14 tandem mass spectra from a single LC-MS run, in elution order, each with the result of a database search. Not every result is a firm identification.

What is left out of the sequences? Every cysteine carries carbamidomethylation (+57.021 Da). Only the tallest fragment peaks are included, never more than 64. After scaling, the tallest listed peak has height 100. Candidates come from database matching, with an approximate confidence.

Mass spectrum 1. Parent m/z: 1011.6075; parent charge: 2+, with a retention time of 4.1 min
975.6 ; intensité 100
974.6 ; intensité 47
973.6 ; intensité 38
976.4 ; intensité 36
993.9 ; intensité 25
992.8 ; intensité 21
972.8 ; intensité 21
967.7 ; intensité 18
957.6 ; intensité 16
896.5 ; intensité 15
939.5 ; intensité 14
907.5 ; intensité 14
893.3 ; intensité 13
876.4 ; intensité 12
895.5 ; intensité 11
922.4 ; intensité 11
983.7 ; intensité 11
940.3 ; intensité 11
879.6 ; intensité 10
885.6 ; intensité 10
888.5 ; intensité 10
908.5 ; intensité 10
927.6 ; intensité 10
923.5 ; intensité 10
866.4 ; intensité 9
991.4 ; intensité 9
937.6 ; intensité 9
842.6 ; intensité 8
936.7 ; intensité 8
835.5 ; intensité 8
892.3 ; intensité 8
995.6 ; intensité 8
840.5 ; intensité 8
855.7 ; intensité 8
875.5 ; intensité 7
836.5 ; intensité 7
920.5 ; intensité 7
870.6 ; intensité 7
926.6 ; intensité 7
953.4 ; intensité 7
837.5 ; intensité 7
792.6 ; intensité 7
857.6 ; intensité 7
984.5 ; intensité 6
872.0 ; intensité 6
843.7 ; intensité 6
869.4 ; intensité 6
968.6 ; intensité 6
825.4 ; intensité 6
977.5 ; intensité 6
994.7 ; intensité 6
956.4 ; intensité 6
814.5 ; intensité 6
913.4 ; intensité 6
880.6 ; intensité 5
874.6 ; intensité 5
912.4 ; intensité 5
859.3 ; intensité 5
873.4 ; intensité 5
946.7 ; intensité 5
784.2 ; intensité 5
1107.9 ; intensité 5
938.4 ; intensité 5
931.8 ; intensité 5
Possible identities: no reliable match

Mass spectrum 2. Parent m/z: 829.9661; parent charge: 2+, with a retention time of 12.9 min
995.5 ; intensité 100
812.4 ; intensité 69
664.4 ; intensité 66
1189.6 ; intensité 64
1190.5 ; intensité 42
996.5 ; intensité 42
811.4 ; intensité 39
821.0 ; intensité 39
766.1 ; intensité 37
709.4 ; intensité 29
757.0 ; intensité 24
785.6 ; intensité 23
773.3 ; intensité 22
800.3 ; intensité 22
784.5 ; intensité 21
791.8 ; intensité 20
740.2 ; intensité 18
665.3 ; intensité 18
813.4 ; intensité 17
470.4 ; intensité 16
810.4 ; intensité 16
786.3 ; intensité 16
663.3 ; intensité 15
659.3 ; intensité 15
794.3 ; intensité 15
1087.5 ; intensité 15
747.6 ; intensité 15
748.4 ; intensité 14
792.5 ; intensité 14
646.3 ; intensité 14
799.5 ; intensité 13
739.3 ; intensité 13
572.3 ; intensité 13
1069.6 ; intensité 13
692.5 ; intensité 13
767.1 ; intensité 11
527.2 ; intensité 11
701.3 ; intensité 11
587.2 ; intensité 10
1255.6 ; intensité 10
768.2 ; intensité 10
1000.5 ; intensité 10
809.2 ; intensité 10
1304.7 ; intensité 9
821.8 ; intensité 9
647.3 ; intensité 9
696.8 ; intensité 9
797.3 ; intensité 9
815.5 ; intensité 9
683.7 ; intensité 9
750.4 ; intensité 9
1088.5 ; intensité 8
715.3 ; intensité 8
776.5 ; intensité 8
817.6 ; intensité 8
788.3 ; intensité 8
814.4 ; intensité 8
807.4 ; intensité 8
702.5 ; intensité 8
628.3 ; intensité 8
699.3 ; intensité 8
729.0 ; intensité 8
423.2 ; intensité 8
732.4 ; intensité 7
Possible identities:
1. KLLDGHPAPASPAKEK, 0.99
Identified fragments: {"470.4": "b4", "527.2": "b5", "572.3": "y5", "628.3": "b13²⁺", "646.3": "b6-H2O", "659.3": "y6", "664.4": "b6", "665.3": "b6 isotope", "709.4": "y14²⁺", "757.0": "b15²⁺ or y15-H2O²⁺", "766.1": "y15²⁺", "810.4": "y8-NH3", "821.0": "precursor-H2O²⁺", "995.5": "y10", "996.5": "y10 isotope", "1000.5": "b10", "1069.6": "b11-H2O", "1087.5": "b11", "1088.5": "b11 isotope", "1189.6": "y12", "1190.5": "y12 isotope", "1255.6": "b13", "1304.7": "y13"}

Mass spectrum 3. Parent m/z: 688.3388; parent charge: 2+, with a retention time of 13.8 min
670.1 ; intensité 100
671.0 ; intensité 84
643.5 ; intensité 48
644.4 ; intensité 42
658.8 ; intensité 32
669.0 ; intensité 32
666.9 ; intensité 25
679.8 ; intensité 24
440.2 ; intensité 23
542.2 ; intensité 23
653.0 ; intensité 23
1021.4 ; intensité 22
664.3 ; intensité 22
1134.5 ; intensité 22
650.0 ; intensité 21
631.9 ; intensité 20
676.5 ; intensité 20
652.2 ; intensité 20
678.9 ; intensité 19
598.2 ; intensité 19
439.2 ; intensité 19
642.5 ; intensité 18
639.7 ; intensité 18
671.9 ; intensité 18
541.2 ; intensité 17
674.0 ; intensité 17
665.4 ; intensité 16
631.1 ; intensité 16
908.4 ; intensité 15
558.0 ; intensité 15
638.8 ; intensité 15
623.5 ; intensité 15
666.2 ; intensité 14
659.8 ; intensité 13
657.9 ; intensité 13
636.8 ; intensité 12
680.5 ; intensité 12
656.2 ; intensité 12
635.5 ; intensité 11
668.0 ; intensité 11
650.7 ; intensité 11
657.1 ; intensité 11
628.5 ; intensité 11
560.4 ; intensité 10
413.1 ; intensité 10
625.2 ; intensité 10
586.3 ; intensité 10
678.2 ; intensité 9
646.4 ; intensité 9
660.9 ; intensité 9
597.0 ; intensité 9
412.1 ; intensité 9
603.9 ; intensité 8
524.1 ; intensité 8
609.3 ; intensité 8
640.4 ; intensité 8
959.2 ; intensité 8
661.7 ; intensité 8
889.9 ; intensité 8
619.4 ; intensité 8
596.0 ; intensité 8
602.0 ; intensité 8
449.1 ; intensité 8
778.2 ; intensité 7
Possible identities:
1. QINMESIFHEK, 0.45
2. other, 0.55
Identified fragments: {"413.1": "y3", "560.4": "y4", "598.2": "b5-H2O", "1134.5": "y9"}

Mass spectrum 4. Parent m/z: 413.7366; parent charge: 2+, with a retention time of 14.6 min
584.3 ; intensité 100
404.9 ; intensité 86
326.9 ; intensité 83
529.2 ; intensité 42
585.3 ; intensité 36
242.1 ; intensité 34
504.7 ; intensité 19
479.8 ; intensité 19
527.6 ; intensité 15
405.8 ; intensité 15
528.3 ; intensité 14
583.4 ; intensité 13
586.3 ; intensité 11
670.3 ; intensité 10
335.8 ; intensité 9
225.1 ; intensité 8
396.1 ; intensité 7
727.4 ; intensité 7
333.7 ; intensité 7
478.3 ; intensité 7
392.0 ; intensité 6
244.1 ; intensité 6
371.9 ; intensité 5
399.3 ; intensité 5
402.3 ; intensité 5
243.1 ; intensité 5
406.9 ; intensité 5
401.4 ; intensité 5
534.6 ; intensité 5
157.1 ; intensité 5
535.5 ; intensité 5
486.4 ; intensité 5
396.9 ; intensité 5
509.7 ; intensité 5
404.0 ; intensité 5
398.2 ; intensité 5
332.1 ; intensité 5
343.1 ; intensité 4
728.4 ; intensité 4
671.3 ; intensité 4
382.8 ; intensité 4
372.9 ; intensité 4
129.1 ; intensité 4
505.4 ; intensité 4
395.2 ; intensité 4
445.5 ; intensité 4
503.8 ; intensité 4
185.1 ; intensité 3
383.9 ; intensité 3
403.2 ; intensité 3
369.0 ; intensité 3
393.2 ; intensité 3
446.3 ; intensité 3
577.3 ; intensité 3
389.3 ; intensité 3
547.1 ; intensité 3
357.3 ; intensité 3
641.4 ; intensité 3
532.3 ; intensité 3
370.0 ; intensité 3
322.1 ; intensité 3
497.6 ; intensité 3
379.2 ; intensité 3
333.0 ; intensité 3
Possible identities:
1. VGSPPLEK, 0.60
2. other, 0.40
Identified fragments: {"157.1": "b2", "244.1": "b3", "326.9": "y6-H2O²⁺", "335.8": "y6²⁺", "389.3": "y3", "404.9": "precursor-H2O²⁺", "486.4": "y4", "583.4": "y5", "670.3": "y6", "671.3": "y6 isotope", "727.4": "y7", "728.4": "y7 isotope"}

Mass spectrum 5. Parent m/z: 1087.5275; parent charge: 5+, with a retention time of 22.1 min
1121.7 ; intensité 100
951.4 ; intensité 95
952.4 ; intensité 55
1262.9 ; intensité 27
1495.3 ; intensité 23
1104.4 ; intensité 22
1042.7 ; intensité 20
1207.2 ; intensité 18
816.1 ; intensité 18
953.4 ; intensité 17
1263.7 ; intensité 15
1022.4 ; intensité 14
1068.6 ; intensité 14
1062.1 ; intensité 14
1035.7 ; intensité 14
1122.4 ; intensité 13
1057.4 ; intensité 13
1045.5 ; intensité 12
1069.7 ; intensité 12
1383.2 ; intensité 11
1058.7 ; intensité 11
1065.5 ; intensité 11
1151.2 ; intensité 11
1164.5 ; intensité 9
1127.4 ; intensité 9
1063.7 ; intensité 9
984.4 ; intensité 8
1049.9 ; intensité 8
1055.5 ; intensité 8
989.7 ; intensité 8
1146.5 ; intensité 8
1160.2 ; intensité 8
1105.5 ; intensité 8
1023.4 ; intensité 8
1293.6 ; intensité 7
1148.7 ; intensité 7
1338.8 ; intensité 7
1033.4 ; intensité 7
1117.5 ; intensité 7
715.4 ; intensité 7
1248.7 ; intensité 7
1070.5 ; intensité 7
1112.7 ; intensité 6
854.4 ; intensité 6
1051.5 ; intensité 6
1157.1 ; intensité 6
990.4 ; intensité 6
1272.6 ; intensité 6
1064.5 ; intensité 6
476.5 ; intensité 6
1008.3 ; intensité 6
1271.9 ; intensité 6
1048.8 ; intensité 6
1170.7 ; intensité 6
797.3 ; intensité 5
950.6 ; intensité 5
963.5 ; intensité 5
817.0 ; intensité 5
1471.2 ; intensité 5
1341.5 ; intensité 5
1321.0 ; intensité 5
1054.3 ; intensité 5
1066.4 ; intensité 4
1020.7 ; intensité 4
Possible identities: unknown

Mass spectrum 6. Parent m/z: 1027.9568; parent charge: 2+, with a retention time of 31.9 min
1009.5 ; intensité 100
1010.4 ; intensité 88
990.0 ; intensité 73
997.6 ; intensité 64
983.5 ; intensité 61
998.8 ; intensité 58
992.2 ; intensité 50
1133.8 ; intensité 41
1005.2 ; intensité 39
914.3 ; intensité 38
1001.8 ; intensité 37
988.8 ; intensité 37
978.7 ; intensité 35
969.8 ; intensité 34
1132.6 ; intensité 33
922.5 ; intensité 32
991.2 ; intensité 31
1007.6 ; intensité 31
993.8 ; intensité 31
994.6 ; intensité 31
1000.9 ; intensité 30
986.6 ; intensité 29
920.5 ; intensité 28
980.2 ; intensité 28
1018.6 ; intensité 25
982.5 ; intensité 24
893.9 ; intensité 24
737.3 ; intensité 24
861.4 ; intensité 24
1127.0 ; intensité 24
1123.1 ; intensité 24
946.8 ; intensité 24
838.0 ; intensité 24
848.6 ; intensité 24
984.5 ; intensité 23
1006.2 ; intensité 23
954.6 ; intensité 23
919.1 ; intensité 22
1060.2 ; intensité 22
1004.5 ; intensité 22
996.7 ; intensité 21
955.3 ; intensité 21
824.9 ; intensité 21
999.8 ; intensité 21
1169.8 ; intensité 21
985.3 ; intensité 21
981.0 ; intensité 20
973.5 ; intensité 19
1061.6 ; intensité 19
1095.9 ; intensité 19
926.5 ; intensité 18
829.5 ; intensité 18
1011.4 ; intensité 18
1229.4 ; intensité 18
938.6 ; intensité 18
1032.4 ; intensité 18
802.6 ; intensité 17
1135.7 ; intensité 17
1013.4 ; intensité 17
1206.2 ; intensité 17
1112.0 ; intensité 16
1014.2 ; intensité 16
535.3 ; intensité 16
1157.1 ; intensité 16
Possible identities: no peptide assigned

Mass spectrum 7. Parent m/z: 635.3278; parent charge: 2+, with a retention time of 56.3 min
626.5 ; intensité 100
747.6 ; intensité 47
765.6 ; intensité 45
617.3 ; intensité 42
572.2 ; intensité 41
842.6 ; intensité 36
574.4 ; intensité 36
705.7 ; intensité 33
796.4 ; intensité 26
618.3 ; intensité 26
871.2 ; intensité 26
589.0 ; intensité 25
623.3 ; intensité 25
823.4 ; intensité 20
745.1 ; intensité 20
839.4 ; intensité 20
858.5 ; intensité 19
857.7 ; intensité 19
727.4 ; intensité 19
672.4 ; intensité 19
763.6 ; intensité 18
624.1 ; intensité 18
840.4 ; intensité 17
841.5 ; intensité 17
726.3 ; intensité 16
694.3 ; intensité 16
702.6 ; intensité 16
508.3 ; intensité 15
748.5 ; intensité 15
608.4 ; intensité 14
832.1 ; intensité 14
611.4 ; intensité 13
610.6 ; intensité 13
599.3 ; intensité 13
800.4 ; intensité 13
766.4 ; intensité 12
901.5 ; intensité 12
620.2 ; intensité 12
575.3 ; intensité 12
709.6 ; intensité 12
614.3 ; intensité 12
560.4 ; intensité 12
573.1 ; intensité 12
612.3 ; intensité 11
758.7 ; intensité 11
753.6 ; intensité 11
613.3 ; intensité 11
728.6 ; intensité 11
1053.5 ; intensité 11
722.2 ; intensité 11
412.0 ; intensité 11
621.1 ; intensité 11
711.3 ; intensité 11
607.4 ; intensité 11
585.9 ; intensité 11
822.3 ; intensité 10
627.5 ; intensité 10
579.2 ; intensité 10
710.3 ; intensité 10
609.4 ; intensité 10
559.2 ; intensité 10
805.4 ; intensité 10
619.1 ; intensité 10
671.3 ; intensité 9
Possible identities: no reliable match

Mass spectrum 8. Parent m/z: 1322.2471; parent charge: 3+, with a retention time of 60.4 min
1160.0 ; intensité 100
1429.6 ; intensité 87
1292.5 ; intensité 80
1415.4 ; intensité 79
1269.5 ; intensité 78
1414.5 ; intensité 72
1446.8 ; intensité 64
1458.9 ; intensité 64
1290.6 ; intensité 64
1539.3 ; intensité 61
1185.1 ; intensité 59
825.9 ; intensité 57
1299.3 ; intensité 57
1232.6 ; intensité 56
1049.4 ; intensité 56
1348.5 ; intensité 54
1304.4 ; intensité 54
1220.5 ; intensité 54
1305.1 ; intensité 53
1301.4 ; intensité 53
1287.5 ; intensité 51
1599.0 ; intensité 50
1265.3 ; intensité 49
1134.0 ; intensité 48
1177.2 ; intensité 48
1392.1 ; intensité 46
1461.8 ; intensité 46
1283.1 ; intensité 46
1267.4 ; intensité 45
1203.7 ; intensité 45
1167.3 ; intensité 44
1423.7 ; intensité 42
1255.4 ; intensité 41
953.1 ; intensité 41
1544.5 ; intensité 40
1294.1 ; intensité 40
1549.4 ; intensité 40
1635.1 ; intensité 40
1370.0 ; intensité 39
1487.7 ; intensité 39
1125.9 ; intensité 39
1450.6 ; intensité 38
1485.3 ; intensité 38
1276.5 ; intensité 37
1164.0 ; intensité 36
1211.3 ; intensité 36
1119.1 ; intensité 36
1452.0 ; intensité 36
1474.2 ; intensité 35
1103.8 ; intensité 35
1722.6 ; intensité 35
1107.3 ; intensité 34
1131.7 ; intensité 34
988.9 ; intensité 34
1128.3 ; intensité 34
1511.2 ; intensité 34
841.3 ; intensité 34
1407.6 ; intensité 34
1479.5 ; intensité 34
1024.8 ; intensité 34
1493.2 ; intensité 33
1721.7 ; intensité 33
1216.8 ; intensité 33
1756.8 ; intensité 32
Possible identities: no confident match

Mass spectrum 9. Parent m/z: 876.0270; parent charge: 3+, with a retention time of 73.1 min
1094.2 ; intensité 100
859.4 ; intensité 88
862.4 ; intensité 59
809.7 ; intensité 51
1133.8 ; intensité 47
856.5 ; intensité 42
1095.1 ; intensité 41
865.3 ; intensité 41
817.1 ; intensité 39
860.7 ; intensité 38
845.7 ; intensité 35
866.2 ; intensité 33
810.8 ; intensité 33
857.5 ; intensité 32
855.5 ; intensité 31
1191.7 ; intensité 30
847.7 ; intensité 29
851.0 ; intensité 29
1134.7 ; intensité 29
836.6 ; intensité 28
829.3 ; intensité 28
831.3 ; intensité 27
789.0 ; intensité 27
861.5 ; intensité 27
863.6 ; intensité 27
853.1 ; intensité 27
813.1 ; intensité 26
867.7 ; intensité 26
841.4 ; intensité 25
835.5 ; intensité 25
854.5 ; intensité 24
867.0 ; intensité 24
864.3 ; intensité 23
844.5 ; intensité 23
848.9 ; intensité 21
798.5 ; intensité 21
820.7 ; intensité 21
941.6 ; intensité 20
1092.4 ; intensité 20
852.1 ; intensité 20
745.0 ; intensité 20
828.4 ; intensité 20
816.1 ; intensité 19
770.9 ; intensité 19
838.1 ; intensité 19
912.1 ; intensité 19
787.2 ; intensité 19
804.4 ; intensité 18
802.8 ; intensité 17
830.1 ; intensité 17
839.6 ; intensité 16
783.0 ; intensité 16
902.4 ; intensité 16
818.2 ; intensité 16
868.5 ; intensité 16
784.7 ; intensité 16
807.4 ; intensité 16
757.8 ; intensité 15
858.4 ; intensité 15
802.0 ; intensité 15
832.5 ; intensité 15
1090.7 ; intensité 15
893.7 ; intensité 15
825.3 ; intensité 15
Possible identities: no reliable match

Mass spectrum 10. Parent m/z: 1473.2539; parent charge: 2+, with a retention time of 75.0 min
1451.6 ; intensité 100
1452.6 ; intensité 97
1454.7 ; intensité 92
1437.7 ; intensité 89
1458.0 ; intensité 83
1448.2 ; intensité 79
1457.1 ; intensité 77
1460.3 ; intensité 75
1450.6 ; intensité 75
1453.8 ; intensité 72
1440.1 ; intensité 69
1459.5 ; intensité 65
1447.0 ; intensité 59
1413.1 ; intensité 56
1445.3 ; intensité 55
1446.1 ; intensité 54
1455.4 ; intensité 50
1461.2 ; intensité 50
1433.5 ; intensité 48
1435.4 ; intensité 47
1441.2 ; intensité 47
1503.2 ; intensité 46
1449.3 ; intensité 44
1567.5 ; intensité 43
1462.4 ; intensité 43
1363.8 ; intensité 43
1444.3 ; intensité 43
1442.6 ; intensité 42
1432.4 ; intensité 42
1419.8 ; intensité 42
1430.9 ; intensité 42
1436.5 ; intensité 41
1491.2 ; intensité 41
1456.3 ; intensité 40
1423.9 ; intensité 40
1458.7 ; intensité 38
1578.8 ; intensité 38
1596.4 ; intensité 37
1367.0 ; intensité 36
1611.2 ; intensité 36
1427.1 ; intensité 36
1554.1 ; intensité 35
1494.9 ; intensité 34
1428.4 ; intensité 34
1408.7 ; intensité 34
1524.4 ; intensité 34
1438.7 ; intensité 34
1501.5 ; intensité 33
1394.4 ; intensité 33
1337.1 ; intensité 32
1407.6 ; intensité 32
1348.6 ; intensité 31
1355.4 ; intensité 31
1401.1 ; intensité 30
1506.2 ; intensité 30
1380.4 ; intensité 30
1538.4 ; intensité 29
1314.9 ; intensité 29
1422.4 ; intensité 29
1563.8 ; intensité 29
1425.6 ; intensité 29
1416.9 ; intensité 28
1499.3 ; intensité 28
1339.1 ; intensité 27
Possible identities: unknown

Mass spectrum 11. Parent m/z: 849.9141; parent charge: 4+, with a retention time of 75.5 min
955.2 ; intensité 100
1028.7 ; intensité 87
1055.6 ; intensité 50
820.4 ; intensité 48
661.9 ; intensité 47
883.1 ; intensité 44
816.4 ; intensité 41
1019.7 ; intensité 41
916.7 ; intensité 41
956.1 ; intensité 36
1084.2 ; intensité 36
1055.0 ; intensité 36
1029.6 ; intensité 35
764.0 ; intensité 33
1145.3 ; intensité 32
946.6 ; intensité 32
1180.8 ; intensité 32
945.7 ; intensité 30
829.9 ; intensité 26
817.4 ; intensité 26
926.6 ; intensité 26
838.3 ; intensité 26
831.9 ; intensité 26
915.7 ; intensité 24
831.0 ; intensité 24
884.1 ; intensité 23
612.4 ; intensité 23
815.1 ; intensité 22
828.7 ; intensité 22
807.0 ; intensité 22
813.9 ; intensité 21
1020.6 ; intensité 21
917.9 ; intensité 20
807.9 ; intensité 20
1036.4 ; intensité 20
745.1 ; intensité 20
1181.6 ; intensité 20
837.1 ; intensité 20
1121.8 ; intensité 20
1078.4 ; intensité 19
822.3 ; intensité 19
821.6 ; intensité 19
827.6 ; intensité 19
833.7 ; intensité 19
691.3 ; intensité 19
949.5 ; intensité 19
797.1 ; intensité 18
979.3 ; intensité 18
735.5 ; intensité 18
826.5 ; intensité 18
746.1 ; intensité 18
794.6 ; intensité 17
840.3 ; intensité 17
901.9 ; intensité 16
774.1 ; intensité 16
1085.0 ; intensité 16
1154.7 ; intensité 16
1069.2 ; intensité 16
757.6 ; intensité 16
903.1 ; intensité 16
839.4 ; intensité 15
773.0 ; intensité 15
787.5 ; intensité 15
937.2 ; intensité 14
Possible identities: no peptide assigned

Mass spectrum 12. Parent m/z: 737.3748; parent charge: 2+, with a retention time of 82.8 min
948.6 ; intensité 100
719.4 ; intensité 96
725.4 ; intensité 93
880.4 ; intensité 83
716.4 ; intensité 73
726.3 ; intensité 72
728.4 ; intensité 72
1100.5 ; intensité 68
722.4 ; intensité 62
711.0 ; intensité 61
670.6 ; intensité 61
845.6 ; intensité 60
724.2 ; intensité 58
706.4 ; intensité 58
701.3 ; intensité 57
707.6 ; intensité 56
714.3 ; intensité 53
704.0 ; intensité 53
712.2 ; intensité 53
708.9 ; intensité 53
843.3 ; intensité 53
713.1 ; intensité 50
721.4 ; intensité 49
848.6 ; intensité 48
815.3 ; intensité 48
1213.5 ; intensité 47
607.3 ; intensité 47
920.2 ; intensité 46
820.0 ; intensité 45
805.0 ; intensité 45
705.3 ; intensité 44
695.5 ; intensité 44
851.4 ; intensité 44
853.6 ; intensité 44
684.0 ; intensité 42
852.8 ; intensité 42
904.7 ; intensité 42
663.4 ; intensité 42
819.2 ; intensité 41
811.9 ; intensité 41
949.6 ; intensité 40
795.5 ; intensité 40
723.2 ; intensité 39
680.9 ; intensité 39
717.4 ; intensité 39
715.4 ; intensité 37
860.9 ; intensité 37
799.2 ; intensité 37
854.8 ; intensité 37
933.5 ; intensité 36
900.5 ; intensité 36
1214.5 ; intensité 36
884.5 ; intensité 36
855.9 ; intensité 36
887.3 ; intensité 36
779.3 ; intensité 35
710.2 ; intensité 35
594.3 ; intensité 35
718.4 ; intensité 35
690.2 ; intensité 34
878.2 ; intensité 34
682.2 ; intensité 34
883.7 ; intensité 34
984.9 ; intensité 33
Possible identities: not identified

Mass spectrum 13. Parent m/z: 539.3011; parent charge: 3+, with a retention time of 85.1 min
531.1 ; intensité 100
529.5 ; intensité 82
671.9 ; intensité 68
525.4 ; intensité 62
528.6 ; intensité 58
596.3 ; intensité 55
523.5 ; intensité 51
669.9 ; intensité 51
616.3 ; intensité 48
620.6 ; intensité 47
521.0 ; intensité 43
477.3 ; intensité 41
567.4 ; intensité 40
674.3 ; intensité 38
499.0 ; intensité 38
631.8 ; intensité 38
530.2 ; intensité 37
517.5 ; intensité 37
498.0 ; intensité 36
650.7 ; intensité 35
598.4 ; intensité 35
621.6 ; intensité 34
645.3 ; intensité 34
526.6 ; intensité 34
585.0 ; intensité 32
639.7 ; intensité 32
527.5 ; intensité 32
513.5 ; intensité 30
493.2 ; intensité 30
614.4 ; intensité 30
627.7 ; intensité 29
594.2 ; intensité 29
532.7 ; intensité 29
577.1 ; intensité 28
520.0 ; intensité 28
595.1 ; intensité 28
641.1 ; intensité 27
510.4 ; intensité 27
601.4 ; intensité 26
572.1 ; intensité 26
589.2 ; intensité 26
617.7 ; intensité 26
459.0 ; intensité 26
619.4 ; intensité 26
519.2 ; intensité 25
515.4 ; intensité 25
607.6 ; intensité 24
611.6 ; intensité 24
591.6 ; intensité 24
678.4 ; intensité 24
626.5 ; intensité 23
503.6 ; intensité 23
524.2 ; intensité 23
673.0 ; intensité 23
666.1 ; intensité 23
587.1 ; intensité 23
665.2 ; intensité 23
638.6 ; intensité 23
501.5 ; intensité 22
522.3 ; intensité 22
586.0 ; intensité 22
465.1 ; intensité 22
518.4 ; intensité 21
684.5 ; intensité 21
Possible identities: not identified

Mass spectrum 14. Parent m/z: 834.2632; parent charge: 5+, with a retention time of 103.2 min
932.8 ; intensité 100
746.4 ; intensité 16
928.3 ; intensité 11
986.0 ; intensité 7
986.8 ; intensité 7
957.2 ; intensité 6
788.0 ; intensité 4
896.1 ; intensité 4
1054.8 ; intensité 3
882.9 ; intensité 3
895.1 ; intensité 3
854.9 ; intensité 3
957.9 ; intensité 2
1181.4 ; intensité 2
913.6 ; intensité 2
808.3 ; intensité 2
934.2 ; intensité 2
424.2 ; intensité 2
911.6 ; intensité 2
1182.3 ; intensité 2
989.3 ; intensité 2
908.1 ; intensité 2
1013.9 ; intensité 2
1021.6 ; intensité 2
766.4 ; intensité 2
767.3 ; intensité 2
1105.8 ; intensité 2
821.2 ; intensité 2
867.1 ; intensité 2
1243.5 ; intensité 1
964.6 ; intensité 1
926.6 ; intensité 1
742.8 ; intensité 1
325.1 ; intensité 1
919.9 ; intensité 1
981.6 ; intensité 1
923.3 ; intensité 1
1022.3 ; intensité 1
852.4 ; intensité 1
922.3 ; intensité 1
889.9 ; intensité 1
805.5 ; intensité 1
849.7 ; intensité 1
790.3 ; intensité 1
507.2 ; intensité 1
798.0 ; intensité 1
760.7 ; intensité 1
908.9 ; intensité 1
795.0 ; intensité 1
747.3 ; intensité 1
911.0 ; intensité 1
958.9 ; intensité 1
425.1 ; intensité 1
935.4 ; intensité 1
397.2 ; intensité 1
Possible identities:
1. QVDVPTLTGAFGILASHVPTLQVLRPGLVVVHTEDGTTTK, 0.90
Identified fragments: {"788.0": "y22³⁺", "911.6": "b9", "957.2": "y27³⁺", "1181.4": "y22²⁺"}

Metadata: Source organism: Mus musculus. Recorded for this sample: material: pulmonary artery smooth muscle cells; genotype: BMPR2 mutant, PERK conditional knockout; treatment: hypoxia. Proteins were subjected to digestion with trypsin. Which instrument? Orbitrap Fusion ETD. Fragment masses are of low resolution, good to about 0.5 m/z.